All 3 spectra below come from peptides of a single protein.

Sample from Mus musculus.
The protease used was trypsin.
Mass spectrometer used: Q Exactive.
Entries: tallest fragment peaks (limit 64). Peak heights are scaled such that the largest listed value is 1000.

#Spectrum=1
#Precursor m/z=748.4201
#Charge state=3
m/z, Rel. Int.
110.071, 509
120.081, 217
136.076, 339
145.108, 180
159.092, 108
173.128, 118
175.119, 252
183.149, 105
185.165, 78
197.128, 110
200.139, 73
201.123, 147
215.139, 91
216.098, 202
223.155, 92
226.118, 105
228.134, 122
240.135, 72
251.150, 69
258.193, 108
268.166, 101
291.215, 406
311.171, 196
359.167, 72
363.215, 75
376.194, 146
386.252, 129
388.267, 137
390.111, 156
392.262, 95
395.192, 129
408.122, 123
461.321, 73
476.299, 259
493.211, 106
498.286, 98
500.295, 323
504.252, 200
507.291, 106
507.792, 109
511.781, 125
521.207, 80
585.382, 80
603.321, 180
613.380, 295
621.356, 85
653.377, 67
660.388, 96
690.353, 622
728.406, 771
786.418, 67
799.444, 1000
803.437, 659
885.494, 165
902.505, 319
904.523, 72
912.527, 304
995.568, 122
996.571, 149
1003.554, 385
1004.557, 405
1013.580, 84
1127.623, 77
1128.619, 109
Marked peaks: 145.108 [whole tag] | 173.128 [int(TV-CO)] | 175.119 [y1] | 197.128 [int(LT-H2O)] | 200.139 [int(NL-CO)] | 201.123 [int(TV)] | 215.139 [int(LT)] | 216.098 [int(TN)] | 228.134 [int(NL)] | 258.193 [b1] | 359.167 [y3-NH3] | 376.194 [y3] | 386.252 [b2] | 500.295 [b3] | 504.252 [y4] | 585.382 [a4] | 603.321 [y5] | 613.380 [b4] | 690.353 [y6] | 728.406 [b5] | 786.418 [y7-NH3] | 799.444 [b6] | 803.437 [y7] | 902.505 [y8] | 912.527 [b7] | 995.568 [b8-H2O] | 996.571 [b8-H2O+i] | 1003.554 [y9] | 1004.557 [y9+i] | 1013.580 [b8] | 1127.623 [b9]
Possible peptides:
- [iTRAQ4plex]-LQNLDALTNLTVLSVQSNR | confident

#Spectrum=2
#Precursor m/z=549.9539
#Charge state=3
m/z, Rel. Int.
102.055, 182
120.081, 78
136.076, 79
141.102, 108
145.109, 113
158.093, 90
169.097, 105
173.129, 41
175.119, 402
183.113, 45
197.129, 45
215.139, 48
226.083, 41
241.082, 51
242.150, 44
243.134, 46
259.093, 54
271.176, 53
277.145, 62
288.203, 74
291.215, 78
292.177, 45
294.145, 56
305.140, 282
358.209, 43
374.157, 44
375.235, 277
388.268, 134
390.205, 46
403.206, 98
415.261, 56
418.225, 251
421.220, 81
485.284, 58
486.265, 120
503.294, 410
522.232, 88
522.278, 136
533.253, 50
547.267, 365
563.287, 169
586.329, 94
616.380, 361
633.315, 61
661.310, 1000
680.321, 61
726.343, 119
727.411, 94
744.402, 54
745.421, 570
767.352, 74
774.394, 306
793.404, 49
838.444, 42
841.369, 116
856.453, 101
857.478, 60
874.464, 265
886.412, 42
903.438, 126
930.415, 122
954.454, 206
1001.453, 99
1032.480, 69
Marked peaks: 102.055 [imm(E)] | 145.109 [whole tag] | 158.093 [y1-NH3] | 175.119 [y1] | 215.139 [int(IE-CO)] | 241.082 [int(EE-H2O)] | 242.150 [int(LQ)] | 243.134 [int(IE)] | 259.093 [int(EE)] | 271.176 [y2-NH3] | 277.145 [a1] | 288.203 [y2] | 305.140 [b1] | 358.209 [y3-NH3] | 375.235 [y3] | 418.225 [b2] | 485.284 [y4-H2O] | 486.265 [y4-NH3] | 503.294 [y4] | 547.267 [b3] | 616.380 [y5] | 633.315 [a4] | 661.310 [b4] | 727.411 [y6-H2O] | 745.421 [y6] | 774.394 [b5] | 856.453 [y7-H2O] | 874.464 [y7] | 886.412 [b6-NH3] | 903.438 [b6] | 1032.480 [b7]
Possible peptides:
- [iTRAQ4plex]-C[Carbamidomethyl]IENLEELQSLR | confident

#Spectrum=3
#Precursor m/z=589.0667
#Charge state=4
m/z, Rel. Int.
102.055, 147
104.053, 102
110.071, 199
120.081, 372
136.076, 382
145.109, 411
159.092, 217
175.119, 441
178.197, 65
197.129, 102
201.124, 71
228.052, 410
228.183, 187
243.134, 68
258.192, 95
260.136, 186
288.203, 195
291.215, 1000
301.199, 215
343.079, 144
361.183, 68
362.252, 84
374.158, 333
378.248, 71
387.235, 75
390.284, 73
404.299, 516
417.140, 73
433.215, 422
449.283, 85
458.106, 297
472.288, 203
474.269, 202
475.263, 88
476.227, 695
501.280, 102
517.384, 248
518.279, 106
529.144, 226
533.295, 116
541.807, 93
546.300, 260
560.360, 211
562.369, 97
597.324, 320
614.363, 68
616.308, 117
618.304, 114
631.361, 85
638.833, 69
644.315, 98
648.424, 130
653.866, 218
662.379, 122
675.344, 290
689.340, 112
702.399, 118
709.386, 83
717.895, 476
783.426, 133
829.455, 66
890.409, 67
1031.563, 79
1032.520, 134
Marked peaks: 102.055 [imm(E)] | 104.053 [imm(M)] | 110.071 [imm(H)] | 145.109 [whole tag] | 175.119 [y1] | 258.192 [b1] | 387.235 [b2] | 433.215 [y4] | 501.280 [b3] | 533.295 [b8(2+)] | 546.300 [y5] | 597.324 [b9(2+)] | 614.363 [b4] | 653.866 [b10(2+)] | 675.344 [y6] | 709.386 [b11-NH3(2+)] | 717.895 [b11(2+)]
Possible peptides:
- [iTRAQ4plex]-IENISNLHQLQMLELGSNR | confident

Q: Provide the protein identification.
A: Protein phosphatase 1 regulatory subunit 7 (Ppp1r7, Q3UM45).

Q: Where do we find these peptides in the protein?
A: CIENLEELQSLR (113-124), IENISNLHQLQMLELGSNR (180-198), LQNLDALTNLTVLSVQSNR (224-242).

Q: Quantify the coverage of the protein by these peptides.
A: 50 of 361 residues (14%).